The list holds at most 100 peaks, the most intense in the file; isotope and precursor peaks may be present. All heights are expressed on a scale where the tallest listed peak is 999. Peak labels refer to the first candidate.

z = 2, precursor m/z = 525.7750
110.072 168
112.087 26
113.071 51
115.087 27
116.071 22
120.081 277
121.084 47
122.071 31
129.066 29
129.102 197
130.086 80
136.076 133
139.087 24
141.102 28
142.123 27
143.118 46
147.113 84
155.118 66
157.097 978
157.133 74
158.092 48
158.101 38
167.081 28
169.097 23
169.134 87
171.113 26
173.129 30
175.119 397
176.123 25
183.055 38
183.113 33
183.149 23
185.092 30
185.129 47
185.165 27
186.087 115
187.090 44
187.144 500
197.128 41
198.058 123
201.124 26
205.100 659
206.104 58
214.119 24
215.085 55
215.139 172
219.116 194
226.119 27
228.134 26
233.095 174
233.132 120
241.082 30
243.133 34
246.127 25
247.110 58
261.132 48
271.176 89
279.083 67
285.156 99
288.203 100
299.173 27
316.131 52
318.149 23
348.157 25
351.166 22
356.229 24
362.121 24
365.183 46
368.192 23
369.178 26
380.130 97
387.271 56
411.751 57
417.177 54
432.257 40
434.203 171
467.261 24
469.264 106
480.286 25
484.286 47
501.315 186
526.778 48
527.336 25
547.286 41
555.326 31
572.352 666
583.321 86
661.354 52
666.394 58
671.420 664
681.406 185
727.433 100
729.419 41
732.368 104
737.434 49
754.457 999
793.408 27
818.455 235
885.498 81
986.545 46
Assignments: R-NH3 immonium (112.09), y1-NH3 (158.09), y1 (175.12), y1 13C (176.12), a2 (205.10), a2 13C (206.10), b2-H2O (215.09), b2 (233.10), y2-NH3 (271.18), internal VAN (285.16), y2 (288.20), b3-CH4SO (316.13), internal M[Oxidation]VA (318.15), b3-H2O (362.12), b3 (380.13), y3 (387.27), y4-NH3 (484.29), y4 (501.32), y5-NH3 (555.33), y5 (572.35), y6 (671.42), y7-CH4SO (754.46), y7 (818.46), y8-CH4SO (885.50)
Candidate: TMM[Oxidation]VANVLR, probability 99%
Elemental formula: C43H79N13O13S2; Mass error: -0.7 ppm; Share of listed intensity explained: 45%; Stretches of unproven order: T1-M2

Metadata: The study's record names Spodoptera frugiperda and Trichoplusia ni. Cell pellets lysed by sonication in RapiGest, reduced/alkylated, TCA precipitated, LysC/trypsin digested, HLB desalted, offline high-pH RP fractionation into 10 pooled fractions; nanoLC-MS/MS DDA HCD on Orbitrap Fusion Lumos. Conditions of this sample: strain: Sf21; material: cells; extract: tryptic peptides, high pH reversed-phase prefractionated; method: MaxQuant Andromeda peak list, HCD FTMS. The digest was prepared with trypsin. Fragment m/z values are singly charged equivalents where a charge could be assigned, and as recorded otherwise.